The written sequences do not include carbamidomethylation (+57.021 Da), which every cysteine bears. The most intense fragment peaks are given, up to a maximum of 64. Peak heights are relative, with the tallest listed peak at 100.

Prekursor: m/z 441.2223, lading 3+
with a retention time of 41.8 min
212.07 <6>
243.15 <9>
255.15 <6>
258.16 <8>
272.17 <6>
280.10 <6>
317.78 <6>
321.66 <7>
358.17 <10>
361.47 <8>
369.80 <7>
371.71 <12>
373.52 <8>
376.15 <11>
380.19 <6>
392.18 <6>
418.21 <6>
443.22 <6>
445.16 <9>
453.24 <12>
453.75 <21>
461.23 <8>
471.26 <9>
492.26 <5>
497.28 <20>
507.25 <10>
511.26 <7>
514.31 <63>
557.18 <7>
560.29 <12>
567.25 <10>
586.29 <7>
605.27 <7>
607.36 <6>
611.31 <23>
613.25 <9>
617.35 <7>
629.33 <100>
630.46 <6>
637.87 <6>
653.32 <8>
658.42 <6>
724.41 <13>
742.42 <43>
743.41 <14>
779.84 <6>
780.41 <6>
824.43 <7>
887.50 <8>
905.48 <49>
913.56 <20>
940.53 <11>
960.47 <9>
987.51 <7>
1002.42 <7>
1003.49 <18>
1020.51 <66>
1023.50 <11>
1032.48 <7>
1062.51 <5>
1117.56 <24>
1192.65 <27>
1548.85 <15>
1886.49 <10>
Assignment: GFPDYLDGGKPR
Chance of being right: 0.99
Modified residues: none; Formula: C60H88N16O18; Theoretical neutral mass: 1320.6463 Da; Matched intensity: 49%; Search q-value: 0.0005
Annotated peaks:
212.07 <6> none
243.15 <9> none
255.15 <6> y2-NH3
258.16 <8> none
272.17 <6> y2
280.10 <6> none
317.78 <6> none
321.66 <7> none
358.17 <10> DGGK internal
361.47 <8> none
369.80 <7> none
371.71 <12> y7++
373.52 <8> none
376.15 <11> PDY internal
380.19 <6> none
392.18 <6> DYL internal
418.21 <6> none
443.22 <6> none
445.16 <9> none
453.24 <12> y8++
453.75 <21> none
461.23 <8> none
471.26 <9> none
492.26 <5> none
497.28 <20> y5-NH3
507.25 <10> none
511.26 <7> none
514.31 <63> y5
557.18 <7> none
560.29 <12> none
567.25 <10> none
586.29 <7> none
605.27 <7> none
607.36 <6> none
611.31 <23> none
613.25 <9> none
617.35 <7> none
629.33 <100> y6
630.46 <6> none
637.87 <6> none
653.32 <8> none
658.42 <6> none
724.41 <13> none
742.42 <43> y7
743.41 <14> none
779.84 <6> none
780.41 <6> none
824.43 <7> none
887.50 <8> none
905.48 <49> y8
913.56 <20> none
940.53 <11> none
960.47 <9> none
987.51 <7> none
1002.42 <7> none
1003.49 <18> none
1020.51 <66> y9
1023.50 <11> none
1032.48 <7> b10-H2O
1062.51 <5> none
1117.56 <24> y10
1192.65 <27> none
1548.85 <15> none
1886.49 <10> none

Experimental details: Protease: trypsin. These spectra were measured on timsTOF Pro.